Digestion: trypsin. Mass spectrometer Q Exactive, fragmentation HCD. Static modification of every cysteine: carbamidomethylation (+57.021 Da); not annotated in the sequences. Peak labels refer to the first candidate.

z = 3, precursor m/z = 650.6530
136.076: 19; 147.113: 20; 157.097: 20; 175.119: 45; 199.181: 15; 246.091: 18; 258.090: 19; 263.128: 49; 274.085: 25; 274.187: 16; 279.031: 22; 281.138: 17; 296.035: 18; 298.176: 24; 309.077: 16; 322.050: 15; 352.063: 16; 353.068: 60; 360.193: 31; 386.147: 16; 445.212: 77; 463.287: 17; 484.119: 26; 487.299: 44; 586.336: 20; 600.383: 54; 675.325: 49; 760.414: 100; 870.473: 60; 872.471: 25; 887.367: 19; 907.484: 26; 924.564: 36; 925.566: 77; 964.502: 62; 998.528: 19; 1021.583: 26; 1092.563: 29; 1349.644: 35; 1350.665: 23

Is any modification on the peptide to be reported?
Yes, report oxidation on M6.

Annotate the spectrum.
157.10 -> b(2), 175.12 -> y(1), 274.19 -> y(2), 298.18 -> PSL internal, 386.15 -> PCQ internal, 445.21 -> PSLM[+15.9949] internal, 487.30 -> y(4), 600.38 -> y(5), 675.33 -> y(11)^2, 760.41 -> y(6), 907.48 -> y(7), 964.50 -> y(8), 1092.56 -> y(9), 1349.64 -> y(11)

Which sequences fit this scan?
- GVPSLM[+15.9949]PCQGFCLNVVR | very high

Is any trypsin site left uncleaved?
Count: 0.

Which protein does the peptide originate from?
Glypican-2 (GPC2, Q8N158, Homo sapiens), residues 265 to 281.

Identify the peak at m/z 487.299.
For m/z 487.299, the assignment is y(4): the last 4 residues (NVVR), charge 1+.

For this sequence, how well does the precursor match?
The calculated m/z equals 650.6513; accordingly, the error equals +2.6 ppm.